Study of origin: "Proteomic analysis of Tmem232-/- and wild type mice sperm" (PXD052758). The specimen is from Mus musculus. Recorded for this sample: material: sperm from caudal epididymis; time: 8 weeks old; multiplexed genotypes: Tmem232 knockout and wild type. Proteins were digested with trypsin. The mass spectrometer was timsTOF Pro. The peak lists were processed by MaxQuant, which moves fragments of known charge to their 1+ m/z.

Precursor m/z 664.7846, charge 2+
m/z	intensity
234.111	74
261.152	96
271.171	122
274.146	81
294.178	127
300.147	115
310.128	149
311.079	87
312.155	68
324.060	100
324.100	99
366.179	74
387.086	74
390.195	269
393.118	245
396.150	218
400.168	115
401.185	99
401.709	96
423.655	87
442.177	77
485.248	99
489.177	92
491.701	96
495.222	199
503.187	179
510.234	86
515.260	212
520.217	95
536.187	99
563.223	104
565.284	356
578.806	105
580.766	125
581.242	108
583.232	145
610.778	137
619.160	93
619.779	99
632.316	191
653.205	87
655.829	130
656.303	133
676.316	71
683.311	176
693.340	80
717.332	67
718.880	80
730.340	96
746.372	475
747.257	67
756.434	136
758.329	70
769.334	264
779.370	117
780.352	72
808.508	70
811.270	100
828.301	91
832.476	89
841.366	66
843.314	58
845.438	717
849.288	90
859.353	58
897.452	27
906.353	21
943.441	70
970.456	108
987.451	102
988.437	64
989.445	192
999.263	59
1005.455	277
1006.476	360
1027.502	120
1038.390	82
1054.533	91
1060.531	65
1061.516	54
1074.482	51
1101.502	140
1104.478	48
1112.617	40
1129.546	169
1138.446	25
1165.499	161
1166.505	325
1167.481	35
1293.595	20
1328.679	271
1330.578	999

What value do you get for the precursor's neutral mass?
Take the m/z, subtract 1.00728, multiply what remains by 2, and you get 1327.555 Da.

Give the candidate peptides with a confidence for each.
YC(+57.02)C(+57.02)VNELENK
Confidence in the match: high
Not ruled out: none

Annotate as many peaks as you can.
261.152 (y2), 390.195 (y3), 632.316 (y5), 746.372 (y6), 845.438 (y7), 1005.455 (y8), 1165.499 (y9), 324.100 (b2), 987.451 (y8-H2O), 988.437 (y8-NH3)

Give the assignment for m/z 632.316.
m/z 632.316 represents y5, namely the last 5 residues (ELENK), charge 1+.